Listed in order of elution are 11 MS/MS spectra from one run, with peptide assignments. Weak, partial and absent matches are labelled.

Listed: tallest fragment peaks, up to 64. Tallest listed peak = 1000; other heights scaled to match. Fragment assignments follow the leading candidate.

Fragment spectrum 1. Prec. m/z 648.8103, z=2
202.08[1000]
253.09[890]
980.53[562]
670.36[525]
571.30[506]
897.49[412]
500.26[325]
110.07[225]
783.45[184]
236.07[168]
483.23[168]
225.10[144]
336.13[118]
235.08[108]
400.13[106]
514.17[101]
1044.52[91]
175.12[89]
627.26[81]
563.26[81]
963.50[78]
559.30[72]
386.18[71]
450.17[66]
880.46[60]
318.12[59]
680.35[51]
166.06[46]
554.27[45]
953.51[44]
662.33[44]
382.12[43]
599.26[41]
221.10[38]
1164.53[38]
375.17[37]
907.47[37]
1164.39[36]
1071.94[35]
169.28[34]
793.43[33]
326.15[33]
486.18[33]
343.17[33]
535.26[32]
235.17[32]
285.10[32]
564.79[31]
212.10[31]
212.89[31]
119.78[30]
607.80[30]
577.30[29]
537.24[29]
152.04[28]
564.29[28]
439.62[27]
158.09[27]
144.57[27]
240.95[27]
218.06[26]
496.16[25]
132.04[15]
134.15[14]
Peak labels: {"y(1)": 175.12, "y(4)": 500.26, "y(5)": 571.30, "y(6)": 670.36, "y(7)": 783.45, "y(8)": 897.49, "y(9)": 1044.52, "b(2)": 253.09, "b(3)": 400.13, "b(4)": 514.17, "b(5)": 627.26, "y(1)-NH3": 158.09, "y(3)-NH3": 386.18, "y(4)-NH3": 483.23, "y(5)-NH3": 554.27, "y(8)-NH3": 880.46, "y(9)-CH4SO": 980.53, "b(2)-H2O": 235.08, "b(3)-CH4SO": 336.13, "b(3)-H2O": 382.12, "b(4)-CH4SO": 450.17, "b(4)-H2O": 496.16, "b(5)-CH4SO": 563.26, "b(6)-CH4SO": 662.33, "a(2)": 225.10, "a(4)": 486.18, "a(5)": 599.26, "internal PN": 212.10, "internal HM[Oxidation]": 285.10, "internal PNN": 326.15, "internal M[Oxidation]NL": 375.17, "immonium H": 110.07}
Best match: DHM[Oxidation]NLVAPNNR [0.99]
Monoisotopic mass: 1295.6041 Da | Error: +1.5 ppm | Intensity explained: 70% | Precursor neutral mass: 1295.606 Da

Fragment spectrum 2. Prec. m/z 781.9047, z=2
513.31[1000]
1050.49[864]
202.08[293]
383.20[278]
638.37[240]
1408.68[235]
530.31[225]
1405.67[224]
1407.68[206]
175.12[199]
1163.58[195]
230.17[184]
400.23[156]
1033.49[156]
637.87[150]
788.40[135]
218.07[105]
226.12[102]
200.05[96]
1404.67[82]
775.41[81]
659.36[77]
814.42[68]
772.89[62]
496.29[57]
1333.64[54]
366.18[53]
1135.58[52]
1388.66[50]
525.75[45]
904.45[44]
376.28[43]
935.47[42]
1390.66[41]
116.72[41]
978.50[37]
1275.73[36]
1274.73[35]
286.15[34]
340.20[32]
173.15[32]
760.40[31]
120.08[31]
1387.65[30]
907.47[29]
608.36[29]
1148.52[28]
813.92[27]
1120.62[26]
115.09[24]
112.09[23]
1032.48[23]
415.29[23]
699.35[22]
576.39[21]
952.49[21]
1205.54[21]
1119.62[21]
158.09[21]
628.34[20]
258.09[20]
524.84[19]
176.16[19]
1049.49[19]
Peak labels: {"y(1)": 175.12, "y(3)": 400.23, "y(4)": 513.31, "y(5)": 628.34, "y(6)": 775.41, "y(7)": 904.45, "y(8)": 1033.49, "y(9)": 1148.52, "y(10)": 1205.54, "b(2)": 415.29, "b(3)": 530.31, "b(4)": 659.36, "b(5)": 788.40, "b(6)": 935.47, "b(7)": 1050.49, "b(7) 2+": 525.75, "b(8)": 1163.58, "y(1)-NH3": 158.09, "y(2)-NH3": 286.15, "y(3)-NH3": 383.20, "y(4)-NH3": 496.29, "b(7)-H2O": 1032.48, "a(5)": 760.40, "a(6)": 907.47, "a(8)": 1135.58, "p-H2O 2+": 772.89, "internal PQ": 226.12, "immonium R-NH3": 112.09, "immonium F": 120.08, "tag ion": 230.17}
Best match: [TMT6plex]-KGDEEFDLPQR [0.85]; else K[TMT6plex]GDEEFDLPQR [0.15]
The fragments leave the site open.
Monoisotopic mass: 1561.7939 Da | Error: +0.6 ppm | Intensity explained: 63% | Precursor neutral mass: 1561.795 Da

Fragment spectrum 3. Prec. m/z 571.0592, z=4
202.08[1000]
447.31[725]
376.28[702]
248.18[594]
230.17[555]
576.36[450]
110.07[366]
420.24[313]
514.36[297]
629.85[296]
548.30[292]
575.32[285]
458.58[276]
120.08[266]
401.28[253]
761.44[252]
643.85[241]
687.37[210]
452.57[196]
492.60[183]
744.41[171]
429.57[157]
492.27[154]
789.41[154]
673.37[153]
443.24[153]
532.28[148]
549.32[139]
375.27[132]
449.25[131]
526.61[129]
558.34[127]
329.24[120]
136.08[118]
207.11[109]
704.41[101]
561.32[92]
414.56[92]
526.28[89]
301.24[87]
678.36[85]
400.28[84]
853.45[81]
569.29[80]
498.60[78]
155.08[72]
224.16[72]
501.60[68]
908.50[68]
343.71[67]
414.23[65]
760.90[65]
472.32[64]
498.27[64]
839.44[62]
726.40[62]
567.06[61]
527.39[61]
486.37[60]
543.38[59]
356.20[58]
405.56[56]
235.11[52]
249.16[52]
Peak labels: {"y(1)": 376.28, "y(2)": 447.31, "y(2) 2+": 224.16, "y(3)": 576.36, "y(4)": 704.41, "y(5)": 761.44, "y(6)": 908.50, "y(7) 2+": 498.27, "y(3)-H2O": 558.34, "y(4)-H2O 2+": 343.71, "y(5)-NH3": 744.41, "immonium H": 110.07, "immonium F": 120.08, "tag ion": 230.17}
Best match: [TMT6plex]-INFGNPSSTHSFGQEAK[TMT6plex] via the M+2 peak [0.65]; else [TMT6plex]-INFGN[Deamidated]PSSTHSFGQEAK[TMT6plex] via the M+1 peak [0.05]
A deamidated peptide is hard to tell from a heavier isotope of the unmodified one.
Precursor neutral mass: 2280.208 Da (M+2 peak)

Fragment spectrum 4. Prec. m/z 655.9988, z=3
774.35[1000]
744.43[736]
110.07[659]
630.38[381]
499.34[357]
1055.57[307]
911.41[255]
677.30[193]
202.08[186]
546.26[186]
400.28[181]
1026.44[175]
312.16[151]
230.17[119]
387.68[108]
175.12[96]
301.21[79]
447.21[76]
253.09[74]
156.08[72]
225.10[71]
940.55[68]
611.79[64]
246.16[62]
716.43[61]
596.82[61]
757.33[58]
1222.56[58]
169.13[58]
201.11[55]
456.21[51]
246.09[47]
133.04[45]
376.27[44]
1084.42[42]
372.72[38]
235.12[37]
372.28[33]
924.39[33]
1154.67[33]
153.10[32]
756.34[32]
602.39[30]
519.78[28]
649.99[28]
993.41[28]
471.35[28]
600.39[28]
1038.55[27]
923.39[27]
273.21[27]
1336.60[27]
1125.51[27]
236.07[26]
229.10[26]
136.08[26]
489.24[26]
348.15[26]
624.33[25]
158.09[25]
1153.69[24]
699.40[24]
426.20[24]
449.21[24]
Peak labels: {"y(1)": 175.12, "y(5)": 489.24, "y(6)": 546.26, "y(7)": 677.30, "y(8)": 774.35, "y(8) 2+": 387.68, "y(9)": 911.41, "y(9) 2+": 456.21, "y(10)": 1026.44, "y(11)": 1125.51, "y(12)": 1222.56, "y(12) 2+": 611.79, "y(13)": 1336.60, "b(1)": 301.21, "b(2)": 400.28, "b(3)": 499.34, "b(4)": 630.38, "b(5)": 744.43, "b(7)": 940.55, "b(8)": 1055.57, "b(9) 2+": 596.82, "y(1)-NH3": 158.09, "y(8)-H2O": 756.34, "y(8)-NH3": 757.33, "y(9)-H2O 2+": 447.21, "b(8)-NH3": 1038.55, "a(1)": 273.21, "a(2)": 372.28, "a(3)": 471.35, "a(4)": 602.39, "a(5)": 716.43, "p-H2O 3+": 649.99, "internal PM-CO": 201.11, "internal DH-CO": 225.10, "internal PM": 229.10, "internal HP": 235.12, "internal MN": 246.09, "internal DH": 253.09, "internal PVD": 312.16, "internal NPVD": 426.20, "internal PVDH": 449.21, "immonium H": 110.07, "tag ion": 230.17}
Best match: [TMT6plex]-AVVMNPVDHPMGGGE[Methyl]GR [0.85]
Monoisotopic mass: 1964.9763 Da | Error: -0.9 ppm | Intensity explained: 87% | Precursor neutral mass: 1964.975 Da

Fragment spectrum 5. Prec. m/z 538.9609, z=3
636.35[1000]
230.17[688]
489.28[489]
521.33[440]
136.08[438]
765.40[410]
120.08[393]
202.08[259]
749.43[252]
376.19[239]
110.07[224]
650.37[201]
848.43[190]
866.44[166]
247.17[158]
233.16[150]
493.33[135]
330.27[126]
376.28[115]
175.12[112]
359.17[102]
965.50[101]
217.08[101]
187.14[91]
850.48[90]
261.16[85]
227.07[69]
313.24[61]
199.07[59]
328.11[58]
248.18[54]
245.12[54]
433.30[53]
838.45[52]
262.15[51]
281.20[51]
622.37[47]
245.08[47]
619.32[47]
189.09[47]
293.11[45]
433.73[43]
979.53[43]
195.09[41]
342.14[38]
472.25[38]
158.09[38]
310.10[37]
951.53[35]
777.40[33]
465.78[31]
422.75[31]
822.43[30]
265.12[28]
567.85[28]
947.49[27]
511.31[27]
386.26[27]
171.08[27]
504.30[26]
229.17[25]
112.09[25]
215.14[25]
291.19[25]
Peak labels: {"y(1)": 175.12, "y(2)": 262.15, "y(3)": 376.19, "y(4)": 489.28, "y(5)": 636.35, "y(6)": 749.43, "y(7)": 850.48, "y(8)": 965.50, "b(2)": 521.33, "b(3)": 650.37, "b(4)": 765.40, "b(5)": 866.44, "b(5) 2+": 433.73, "b(6)": 979.53, "y(1)-NH3": 158.09, "y(2)-NH3": 245.12, "y(3)-NH3": 359.17, "y(4)-NH3": 472.25, "y(5)-NH3": 619.32, "y(8)-H2O": 947.49, "b(2)-NH3": 504.30, "b(5)-H2O": 848.43, "a(1)": 330.27, "a(2)": 493.33, "a(3)": 622.37, "a(5)": 838.45, "a(6)": 951.53, "internal TL-CO": 187.14, "internal DT-CO": 189.09, "internal DT-H2O": 199.07, "internal TL": 215.14, "internal DT": 217.08, "internal ED-H2O": 227.07, "internal LF-CO": 233.16, "internal ED": 245.08, "internal LF": 261.16, "internal YE-CO": 265.12, "internal YE": 293.11, "immonium R-NH3": 112.09, "immonium F": 120.08, "immonium Y": 136.08, "tag ion": 230.17}
Best match: K[TMT6plex]YEDTLFLNSR [0.98]
Monoisotopic mass: 1613.8616 Da | Error: -0.5 ppm | Intensity explained: 83% | Precursor neutral mass: 1613.861 Da

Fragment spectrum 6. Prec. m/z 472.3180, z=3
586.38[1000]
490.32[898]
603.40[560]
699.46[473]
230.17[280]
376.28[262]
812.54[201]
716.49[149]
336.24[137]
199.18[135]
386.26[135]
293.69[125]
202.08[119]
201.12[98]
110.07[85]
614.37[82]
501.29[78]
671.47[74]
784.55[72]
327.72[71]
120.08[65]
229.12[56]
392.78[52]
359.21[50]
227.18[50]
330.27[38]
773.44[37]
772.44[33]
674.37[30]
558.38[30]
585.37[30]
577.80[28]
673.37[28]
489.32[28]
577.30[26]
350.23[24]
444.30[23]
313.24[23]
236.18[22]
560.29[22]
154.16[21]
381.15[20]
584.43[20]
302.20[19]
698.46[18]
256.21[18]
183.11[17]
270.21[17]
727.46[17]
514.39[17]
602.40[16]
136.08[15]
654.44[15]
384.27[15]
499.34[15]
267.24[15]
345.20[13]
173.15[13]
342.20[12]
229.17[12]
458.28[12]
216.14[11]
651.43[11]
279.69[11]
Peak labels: {"y(1)": 376.28, "y(2)": 490.32, "y(3)": 603.40, "y(3) 2+": 302.20, "y(4)": 716.49, "y(7) 2+": 651.43, "b(2) 2+": 236.18, "b(3)": 586.38, "b(3) 2+": 293.69, "b(4)": 699.46, "b(4) 2+": 350.23, "b(5)": 812.54, "b(2)-H2O 2+": 227.18, "a(3)": 558.38, "a(4)": 671.47, "a(5)": 784.55, "internal DL-CO": 201.12, "internal DL": 229.12, "internal DLL": 342.20, "tag ion": 230.17}
Best match: IK[TMT6plex]DLLINK[TMT6plex] [0.99]
Monoisotopic mass: 1413.9325 Da | Error: -0.2 ppm | Intensity explained: 72% | Precursor neutral mass: 1413.932 Da

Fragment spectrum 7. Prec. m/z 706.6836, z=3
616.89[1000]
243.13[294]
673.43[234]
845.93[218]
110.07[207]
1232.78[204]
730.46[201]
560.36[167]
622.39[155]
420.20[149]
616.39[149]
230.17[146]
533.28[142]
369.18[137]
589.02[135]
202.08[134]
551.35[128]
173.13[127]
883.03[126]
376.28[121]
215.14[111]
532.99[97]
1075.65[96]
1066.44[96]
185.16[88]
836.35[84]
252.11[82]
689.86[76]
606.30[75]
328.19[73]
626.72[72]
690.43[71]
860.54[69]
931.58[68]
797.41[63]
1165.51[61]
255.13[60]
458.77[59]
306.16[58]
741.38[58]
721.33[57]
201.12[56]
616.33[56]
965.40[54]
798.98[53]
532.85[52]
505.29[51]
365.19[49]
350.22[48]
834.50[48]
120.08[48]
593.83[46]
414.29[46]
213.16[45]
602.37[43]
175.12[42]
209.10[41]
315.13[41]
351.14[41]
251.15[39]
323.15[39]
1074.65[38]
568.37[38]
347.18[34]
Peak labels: {"y(1)": 175.12, "y(5)": 606.30, "y(6)": 721.33, "y(7)": 836.35, "y(8)": 965.40, "y(9)": 1066.44, "y(10)": 1165.51, "b(2)": 213.16, "b(3)": 328.19, "b(7)": 741.38, "a(2)": 185.16}
Best match: LVDVAQDVIVTEDDC[Carbamidomethyl]GTLR [0.90]
Monoisotopic mass: 2117.0310 Da | Error: -1.0 ppm | Intensity explained: 11% | Precursor neutral mass: 2117.029 Da

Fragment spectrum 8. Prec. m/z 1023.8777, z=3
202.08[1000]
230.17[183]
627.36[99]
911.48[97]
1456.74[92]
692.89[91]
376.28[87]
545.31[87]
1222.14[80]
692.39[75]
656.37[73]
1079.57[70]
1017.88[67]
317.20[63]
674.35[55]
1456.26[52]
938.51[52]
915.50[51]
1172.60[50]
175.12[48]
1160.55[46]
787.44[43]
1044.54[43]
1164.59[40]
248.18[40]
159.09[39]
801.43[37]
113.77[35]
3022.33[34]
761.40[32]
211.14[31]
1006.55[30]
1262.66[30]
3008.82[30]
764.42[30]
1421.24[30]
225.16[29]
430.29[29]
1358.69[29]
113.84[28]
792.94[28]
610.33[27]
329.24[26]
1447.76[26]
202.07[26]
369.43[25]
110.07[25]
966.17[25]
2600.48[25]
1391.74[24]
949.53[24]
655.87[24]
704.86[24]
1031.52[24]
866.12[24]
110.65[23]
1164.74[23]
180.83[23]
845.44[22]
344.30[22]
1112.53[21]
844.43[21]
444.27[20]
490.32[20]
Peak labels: {"y(1)": 175.12, "y(5)": 627.36, "y(6)": 764.42, "y(7)": 911.48, "y(9) 2+": 692.39, "y(18) 2+": 1262.66, "b(1)": 317.20, "b(2)": 430.29, "b(3)": 545.31, "b(4)": 674.35, "b(5)": 787.44, "b(6)": 915.50, "b(7)": 1044.54, "b(8)": 1172.60, "b(9)": 1358.69, "b(14) 2+": 1079.57, "b(20) 2+": 1447.76, "y(5)-NH3": 610.33, "p-NH3 3+": 1017.88, "immonium H": 110.07, "immonium W": 159.09, "tag ion": 230.17, "y(9) 2+ M+1": 692.89}
Best match: [TMT6plex]-SIDEIQEQWIVDK[TMT6plex]DFHPQLNR via the M+1 peak [0.99]
Monoisotopic mass: 3067.6133 Da | Intensity explained: 36% | Precursor neutral mass: 3068.611 Da (M+1 peak)

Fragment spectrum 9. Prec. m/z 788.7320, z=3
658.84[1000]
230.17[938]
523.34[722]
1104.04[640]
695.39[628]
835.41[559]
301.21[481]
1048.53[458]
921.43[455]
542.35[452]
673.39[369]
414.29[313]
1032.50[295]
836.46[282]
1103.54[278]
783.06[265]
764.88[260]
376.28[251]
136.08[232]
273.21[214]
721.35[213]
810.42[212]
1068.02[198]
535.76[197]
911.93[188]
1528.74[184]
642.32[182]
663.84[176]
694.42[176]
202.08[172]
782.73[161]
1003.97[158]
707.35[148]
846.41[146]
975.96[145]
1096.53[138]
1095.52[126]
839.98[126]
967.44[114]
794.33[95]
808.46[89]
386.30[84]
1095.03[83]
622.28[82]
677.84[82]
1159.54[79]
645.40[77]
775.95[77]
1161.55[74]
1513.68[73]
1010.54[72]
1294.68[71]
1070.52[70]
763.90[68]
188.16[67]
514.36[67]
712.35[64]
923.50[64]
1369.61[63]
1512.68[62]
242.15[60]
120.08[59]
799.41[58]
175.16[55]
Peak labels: {"y(1)": 376.28, "y(2)": 523.34, "y(4)": 695.39, "y(5)": 810.42, "y(6)": 923.50, "y(7)": 1010.54, "y(10)": 1294.68, "y(12)": 1528.74, "y(12) 2+": 764.88, "y(13) 2+": 846.41, "y(14) 2+": 911.93, "y(15) 2+": 975.96, "y(16) 2+": 1032.50, "b(1)": 301.21, "b(2)": 414.29, "b(3)": 542.35, "b(4)": 673.39, "b(5)": 836.46, "b(7)": 1070.52, "y(15)-NH3 2+": 967.44, "a(1)": 273.21, "a(2)": 386.30, "a(3)": 514.36, "a(4)": 645.40, "a(5)": 808.46, "p-H2O 3+": 782.73, "p-NH3 3+": 783.06, "internal LQ": 242.15, "immonium F": 120.08, "immonium Y": 136.08, "tag ion": 230.17}
Best match: [TMT6plex]-ALQMYPDVNASIDGDFK[TMT6plex] with a sodium ion in place of a proton (+21.982 Da); the site is not settled [0.90]
Precursor neutral mass: 2363.174 Da

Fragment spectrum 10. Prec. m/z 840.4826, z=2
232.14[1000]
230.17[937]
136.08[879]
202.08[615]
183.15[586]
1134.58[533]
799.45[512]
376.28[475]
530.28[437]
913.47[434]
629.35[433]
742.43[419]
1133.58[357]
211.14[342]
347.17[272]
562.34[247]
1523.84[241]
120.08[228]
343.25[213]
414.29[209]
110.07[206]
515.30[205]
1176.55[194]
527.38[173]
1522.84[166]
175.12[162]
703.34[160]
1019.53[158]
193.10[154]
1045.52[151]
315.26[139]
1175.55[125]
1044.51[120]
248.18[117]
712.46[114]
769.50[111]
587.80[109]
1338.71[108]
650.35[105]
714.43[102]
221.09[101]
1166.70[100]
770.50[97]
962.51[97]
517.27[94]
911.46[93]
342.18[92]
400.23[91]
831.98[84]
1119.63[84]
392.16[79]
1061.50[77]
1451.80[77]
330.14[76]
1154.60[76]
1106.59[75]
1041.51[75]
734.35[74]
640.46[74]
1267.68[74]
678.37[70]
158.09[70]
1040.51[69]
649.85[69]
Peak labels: {"y(1)": 376.28, "y(3)": 562.34, "y(6)": 911.46, "y(7)": 1040.51, "b(1)": 343.25, "b(2)": 414.29, "b(3)": 527.38, "b(4)": 640.46, "b(5)": 769.50, "a(1)": 315.26, "immonium Y": 136.08, "tag ion": 230.17, "y(7) M+1": 1041.51}
Best match: [TMT6plex]-IALLEYADGEK[TMT6plex] [0.80]
Precursor neutral mass: 1678.951 Da

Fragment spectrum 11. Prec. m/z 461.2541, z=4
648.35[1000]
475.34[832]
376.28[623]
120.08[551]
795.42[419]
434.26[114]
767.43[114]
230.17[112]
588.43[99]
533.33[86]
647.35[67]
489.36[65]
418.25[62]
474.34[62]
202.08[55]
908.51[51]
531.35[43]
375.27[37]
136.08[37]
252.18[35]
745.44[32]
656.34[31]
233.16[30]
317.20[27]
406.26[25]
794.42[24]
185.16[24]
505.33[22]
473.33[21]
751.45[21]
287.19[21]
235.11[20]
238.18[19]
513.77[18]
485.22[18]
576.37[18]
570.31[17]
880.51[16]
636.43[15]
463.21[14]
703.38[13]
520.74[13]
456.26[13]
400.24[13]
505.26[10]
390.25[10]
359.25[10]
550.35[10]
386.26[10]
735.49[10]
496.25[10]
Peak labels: {"y(1)": 376.28, "y(2)": 489.36, "y(7) 2+": 513.77, "y(8) 2+": 570.31, "y(10) 2+": 656.34, "b(1)": 317.20, "b(2)": 418.25, "b(5)": 703.38, "y(1)-NH3": 359.25, "y(7)-NH3 2+": 505.26, "b(2)-H2O": 400.24, "a(2)": 390.25, "tag ion": 230.17}
Best match: [TMT6plex]-STLGDIDALAELK[TMT6plex] with a calcium ion in place of two protons (+37.947 Da) (unlocalised) [0.90]
Precursor neutral mass: 1840.987 Da

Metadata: The sample is from Chryseobacterium sp. P567. A doxycycline-degrading bacterium, Chryseobacterium sp. WX1, was studied to understand the molecular basis of doxycycline degradation. Cells were grown in triplicate in degradation medium with or without doxycycline (50 mg/L) for 24 h, and proteomes were compared by TMT-labelled quantitative proteomics, with the pooled TMT sample fractionated into 14 runs. The sample: strain: WX1; material: cells; time: 24 h; medium: doxycycline degradation medium. Digestion was done with trypsin. Mass spectrometer: Orbitrap Exploris 480. Fragmentation method: HCD.